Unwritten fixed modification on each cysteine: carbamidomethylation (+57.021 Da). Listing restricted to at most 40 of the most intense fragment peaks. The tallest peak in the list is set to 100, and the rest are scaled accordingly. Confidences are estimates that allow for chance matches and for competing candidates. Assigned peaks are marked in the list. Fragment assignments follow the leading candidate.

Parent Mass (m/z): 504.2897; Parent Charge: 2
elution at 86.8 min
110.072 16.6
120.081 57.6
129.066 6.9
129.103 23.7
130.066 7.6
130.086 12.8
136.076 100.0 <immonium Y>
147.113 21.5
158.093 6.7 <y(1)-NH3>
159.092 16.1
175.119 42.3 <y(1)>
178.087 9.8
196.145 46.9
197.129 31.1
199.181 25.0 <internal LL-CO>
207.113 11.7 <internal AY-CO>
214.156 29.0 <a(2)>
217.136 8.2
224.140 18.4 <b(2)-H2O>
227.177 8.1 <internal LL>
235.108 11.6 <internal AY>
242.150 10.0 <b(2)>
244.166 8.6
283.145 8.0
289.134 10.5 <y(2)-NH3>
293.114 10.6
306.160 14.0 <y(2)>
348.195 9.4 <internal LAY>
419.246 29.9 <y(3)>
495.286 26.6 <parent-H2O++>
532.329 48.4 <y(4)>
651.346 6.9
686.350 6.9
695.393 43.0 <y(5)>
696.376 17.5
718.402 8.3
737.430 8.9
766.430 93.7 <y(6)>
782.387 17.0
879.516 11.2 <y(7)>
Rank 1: QLAYLLMR
Probability: 0.99
PTMs: none | Formula: C46H78N12O11S | Calculated mass: 1006.5634 Da | Intensity explained: 61% | Bond coverage: 7 of 7 | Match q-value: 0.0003 | Observed mass: 1006.565 Da | Order not shown by the fragments: none

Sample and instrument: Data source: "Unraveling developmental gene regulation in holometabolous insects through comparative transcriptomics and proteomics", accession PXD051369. The sample analysed here came from Bombyx mori. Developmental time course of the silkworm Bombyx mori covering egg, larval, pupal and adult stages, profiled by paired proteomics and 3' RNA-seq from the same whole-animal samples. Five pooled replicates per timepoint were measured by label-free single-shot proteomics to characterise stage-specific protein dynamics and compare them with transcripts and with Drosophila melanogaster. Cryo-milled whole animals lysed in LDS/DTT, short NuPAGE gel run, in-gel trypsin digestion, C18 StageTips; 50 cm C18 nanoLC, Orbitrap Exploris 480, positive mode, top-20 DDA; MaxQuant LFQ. Digest: trypsin. Instrument: Orbitrap Exploris 480, HCD.